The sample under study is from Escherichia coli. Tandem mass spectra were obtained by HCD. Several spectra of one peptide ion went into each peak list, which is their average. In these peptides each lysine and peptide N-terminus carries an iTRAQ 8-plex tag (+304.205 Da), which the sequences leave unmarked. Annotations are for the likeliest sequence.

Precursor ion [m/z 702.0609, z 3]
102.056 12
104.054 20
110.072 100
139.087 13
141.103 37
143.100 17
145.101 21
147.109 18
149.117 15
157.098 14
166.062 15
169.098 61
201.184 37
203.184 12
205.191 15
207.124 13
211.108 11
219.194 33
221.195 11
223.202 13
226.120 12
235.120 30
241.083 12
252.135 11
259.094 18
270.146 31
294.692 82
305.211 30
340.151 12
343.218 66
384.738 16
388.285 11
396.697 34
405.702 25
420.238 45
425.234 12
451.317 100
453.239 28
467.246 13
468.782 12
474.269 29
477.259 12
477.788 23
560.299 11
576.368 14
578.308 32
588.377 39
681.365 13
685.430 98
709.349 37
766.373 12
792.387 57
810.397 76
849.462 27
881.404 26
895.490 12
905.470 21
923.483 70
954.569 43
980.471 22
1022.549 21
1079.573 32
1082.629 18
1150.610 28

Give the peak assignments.
mz,ion
451.317,y1 +K
588.377,y2 +H
294.692,y2++
685.430,y3 +P
343.218,y3++
954.569,y6 +PAT
477.788,y6++
1082.629,y8 +GA
420.238,b1 +D
477.259,b2 +G
578.308,b3 +T
709.349,b4 +M
810.397,b5 +T
923.483,b6 +L
1022.549,b7 +V
1079.573,b8 +G
1150.610,b9 +A
384.738,y4-H2O++
468.782,y6-H2O++
560.299,b3-H2O
792.387,b5-H2O
905.470,b6-H2O
895.490,a6
141.103,internal AP-CO
157.098,internal VG
169.098,internal AP
207.124,internal PH-CO
226.120,internal GAP
235.120,internal PH
252.135,internal PAT-H2O
270.146,internal PAT
104.054,imm(M)
110.072,imm(H)
305.211,cleaved tag

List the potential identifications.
{"DGTMTLVGAPATPHK": "99%"}